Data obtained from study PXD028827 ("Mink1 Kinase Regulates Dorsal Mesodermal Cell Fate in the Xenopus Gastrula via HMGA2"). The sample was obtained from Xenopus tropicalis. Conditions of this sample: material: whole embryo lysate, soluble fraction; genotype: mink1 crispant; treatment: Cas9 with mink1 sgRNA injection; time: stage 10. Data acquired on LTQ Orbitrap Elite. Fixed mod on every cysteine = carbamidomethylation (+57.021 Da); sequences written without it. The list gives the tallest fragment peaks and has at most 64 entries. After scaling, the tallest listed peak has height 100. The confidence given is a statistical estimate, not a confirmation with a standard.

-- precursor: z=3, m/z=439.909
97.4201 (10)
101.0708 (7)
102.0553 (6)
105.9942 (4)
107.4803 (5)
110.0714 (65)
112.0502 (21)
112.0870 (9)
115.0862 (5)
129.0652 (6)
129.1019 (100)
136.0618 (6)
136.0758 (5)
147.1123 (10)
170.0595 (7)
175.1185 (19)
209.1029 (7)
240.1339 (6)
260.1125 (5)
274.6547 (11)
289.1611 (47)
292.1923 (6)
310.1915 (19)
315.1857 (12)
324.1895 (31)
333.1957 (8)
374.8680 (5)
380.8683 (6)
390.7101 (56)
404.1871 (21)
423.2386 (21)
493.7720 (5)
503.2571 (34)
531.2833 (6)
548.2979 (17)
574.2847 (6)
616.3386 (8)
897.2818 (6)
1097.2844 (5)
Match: KQTTDKLVN(+0.98)NR - 95%
Calculated monoisotopic mass: 1316.7048 Da; Share of listed intensity explained: 26%; Bond coverage: 7 of 10; Order not fixed by the main ion series: K1-Q2, T3-D5
Ion assignments:
- y1, 175.1185
- y2, 289.1611
- y3, 404.1871
- y4, 503.2571
- y5, 616.3386
- y9^2+, 531.2833
- b5, 574.2847
- b2-NH3, 240.1339
- immonium Q, 101.0708
- immonium R-NH3, 112.0870